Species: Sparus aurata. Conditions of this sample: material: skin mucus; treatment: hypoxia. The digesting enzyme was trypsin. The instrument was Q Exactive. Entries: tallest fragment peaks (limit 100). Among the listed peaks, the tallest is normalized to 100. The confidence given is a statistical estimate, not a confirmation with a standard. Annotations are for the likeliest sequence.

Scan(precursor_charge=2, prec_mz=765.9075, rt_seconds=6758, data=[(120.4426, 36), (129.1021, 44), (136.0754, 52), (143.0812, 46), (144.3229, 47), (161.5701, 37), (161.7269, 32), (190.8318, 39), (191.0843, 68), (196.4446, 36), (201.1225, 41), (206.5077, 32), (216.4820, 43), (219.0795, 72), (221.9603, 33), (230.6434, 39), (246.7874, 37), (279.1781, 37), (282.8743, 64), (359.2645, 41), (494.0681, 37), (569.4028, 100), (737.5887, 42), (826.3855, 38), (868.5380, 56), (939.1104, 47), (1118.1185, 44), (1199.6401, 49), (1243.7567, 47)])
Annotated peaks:
129.1021  y1-H2O
191.0843  a2
219.0795  b2
359.2645  y3
569.4028  y5
868.5380  y8
1199.6401  y11
Interpretation: SMLESDEGIPLLVK
Conf.: good
PTMs: none
Explained intensity: 32%
Cleavages seen: 5 of 13
Source protein: Diaphanous related formin 1 (DIAPH1, A0A671UCZ0)
Position in protein: 190-203
Protein's organism: Sparus aurata
Neutral mass: 1529.800 Da